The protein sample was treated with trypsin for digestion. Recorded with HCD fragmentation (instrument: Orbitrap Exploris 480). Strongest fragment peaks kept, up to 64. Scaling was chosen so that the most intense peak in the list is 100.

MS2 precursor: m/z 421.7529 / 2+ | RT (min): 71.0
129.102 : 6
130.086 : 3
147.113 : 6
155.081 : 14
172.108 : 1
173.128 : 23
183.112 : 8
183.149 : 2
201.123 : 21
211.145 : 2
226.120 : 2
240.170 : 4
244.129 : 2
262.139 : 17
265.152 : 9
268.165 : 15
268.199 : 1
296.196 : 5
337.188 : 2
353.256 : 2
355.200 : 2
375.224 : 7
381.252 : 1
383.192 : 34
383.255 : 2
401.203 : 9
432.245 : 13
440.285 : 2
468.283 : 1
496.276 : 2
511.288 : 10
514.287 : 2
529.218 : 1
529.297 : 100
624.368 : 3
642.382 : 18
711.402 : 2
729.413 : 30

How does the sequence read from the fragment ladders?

Precursor (2+) at m/z 421.7529: neutral mass 841.491 Da.

Beginning at water plus a proton (19.018), read the y ions from the C-terminus:
y1 147.113: +128.095 = K
y2 262.139: +115.026 = D
y3 375.224: +113.085 = L/I
y4 432.245: +57.021 = G
y5 529.297: +97.052 = P
y6 642.382: +113.085 = L/I
y7 729.413: +87.031 = S
From the end of the y ladder to the whole peptide (MH+): 113.09 = L/I

In the b series, reading runs from the N-terminus and begins at a proton (1.007):
b2 201.123: +200.116 = tentatively L/I + S, or T + V, order unknown
b? 468.283: +267.160 = unidentified residues
MH+ - H2O - last b ion: 356.20 = unidentified residues

With a calculated mass of 841.491 Da, ISLPGLDK is the matched peptide. The masses do not tell L from I, so that choice is not read from the ladders.

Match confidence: 99%
Annotation: 129.102 (y1-H2O); 130.086 (y1-NH3); 147.113 (y1); 155.081 (internal PG); 173.128 (a2); 183.112 (b2-H2O); 183.149 (internal LP-CO); 201.123 (b2); 211.145 (internal LP); 244.129 (y2-H2O); 262.139 (y2); 265.152 (y5++); 268.165 (internal LPG); 296.196 (b3-H2O); 355.200 (internal SLPG); 375.224 (y3); 381.252 (internal LPGL); 383.192 (internal PGLD); 432.245 (y4); 440.285 (a5); 468.283 (b5); 511.288 (y5-H2O); 529.297 (y5); 624.368 (y6-H2O); 642.382 (y6); 711.402 (y7-H2O); 729.413 (y7)